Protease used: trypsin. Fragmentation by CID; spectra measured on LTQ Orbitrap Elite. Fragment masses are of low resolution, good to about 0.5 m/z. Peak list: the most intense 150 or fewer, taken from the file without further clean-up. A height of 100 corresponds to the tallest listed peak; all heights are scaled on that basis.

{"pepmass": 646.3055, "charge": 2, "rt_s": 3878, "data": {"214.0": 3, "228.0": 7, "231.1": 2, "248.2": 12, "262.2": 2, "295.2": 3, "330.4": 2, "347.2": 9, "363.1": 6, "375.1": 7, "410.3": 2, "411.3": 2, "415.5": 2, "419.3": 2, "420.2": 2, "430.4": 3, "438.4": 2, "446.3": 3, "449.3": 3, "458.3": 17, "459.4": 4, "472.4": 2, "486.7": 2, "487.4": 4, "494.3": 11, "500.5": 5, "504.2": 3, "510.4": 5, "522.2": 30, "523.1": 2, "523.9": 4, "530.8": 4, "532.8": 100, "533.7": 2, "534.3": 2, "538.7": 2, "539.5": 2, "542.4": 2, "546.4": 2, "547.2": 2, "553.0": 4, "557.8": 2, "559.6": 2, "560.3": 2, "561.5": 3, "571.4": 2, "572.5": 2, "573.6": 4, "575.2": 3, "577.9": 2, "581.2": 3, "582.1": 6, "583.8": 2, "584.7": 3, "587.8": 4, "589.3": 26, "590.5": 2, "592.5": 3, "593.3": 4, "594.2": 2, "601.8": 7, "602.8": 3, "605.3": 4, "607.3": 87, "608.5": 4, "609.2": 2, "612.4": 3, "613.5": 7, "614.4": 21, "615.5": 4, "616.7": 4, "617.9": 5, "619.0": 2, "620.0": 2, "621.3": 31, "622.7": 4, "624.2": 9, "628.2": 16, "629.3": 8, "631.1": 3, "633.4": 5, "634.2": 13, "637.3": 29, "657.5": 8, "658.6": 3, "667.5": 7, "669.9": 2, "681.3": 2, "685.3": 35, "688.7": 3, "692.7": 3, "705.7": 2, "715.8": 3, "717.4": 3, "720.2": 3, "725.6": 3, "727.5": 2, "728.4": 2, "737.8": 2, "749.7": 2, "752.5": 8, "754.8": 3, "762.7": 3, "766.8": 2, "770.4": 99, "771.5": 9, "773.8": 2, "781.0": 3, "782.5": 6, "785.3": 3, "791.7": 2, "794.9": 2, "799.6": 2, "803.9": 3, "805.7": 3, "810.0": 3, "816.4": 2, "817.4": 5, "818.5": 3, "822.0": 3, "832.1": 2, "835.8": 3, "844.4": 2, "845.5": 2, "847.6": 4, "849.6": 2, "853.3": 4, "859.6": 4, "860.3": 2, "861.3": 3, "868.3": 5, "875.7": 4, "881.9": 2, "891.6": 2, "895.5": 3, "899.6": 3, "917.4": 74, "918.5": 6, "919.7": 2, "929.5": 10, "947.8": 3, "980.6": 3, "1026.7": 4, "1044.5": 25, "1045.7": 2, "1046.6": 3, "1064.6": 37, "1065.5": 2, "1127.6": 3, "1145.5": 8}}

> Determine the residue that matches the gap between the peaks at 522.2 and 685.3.
Spacing 163.1 -> tyrosine (Y), residue mass 163.1.

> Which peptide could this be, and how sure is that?
GGIFM[Oxidation]YPFDTK
Match confidence: 0.99
Next best: nothing close

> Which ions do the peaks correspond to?
231.1 -> y2-NH3+, 248.2 -> y2+, 347.2 -> a4+, 363.1 -> y3+, 375.1 -> b4+, 494.3 -> a5+, 504.2 -> b5-H2O+, 510.4 -> y4+, 522.2 -> b5+, 523.1 -> b5+ isotope, 532.8 -> y8++, 589.3 -> y5-H2O+ or y9++, 607.3 -> y5+, 608.5 -> y5+ isotope, 637.3 -> precursor-H2O++, 685.3 -> b6+, 770.4 -> y6+, 771.5 -> y6+ isotope, 782.5 -> b7+, 917.4 -> y7+, 918.5 -> y7+ isotope, 929.5 -> b8+, 1044.5 -> b9+, 1064.6 -> y8+, 1065.5 -> y8+ isotope, 1127.6 -> b10-H2O+, 1145.5 -> b10+

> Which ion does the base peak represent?
The peak at m/z 532.8 is y8++: the last 8 residues (FMYPFDTK), charge 2+.

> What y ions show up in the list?
y2, y3, y4, y5, y6, y7 and y8.